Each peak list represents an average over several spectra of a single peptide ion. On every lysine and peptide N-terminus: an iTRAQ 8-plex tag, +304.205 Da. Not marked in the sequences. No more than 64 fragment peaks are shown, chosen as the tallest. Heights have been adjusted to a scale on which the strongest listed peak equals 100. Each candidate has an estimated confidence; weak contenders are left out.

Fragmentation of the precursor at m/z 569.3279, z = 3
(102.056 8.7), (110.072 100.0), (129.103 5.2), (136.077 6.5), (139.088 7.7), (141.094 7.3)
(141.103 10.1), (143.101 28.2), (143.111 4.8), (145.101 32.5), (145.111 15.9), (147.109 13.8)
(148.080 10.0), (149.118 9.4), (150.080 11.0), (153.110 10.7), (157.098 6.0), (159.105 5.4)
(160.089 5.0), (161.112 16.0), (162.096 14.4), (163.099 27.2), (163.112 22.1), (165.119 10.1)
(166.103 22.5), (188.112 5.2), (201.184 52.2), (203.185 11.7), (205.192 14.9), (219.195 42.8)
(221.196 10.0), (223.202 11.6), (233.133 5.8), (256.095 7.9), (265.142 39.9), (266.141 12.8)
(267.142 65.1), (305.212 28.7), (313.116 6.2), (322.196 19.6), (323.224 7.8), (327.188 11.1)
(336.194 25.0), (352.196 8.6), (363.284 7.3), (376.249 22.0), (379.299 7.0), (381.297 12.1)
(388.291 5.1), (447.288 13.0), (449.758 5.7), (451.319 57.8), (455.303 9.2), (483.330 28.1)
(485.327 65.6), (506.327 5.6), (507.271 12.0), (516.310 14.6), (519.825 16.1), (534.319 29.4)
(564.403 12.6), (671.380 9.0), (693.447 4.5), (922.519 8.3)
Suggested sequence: AASHLNDELK
Certainty: 0.99
Modified residues: only the fixed ones
Chemical formula: C60[13C]14H124N20[15N]2O23
Calculated monoisotopic mass: 1704.9620 Da
Explained intensity: 32%
Bonds covered: 9 of 9
Source protein: ECA polysaccharide chain length modulation protein (wzzE, P0AG00)
Location: 186-195
Protein's organism: Escherichia coli
Peak annotations: 102.056 -> imm. E; 110.072 -> imm. H; 305.212 -> intact tag; 327.188 -> b4-H2O^2; 336.194 -> b4^2; 376.249 -> b1; 447.288 -> b2; 449.758 -> b6^2; 451.319 -> y1; 506.327 -> a3; 507.271 -> b7^2; 516.310 -> b3-H2O; 534.319 -> b3; 564.403 -> y2; 671.380 -> b4; 693.447 -> y3; 922.519 -> y5

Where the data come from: The sample derives from Escherichia coli. Precursor fragmentation: HCD.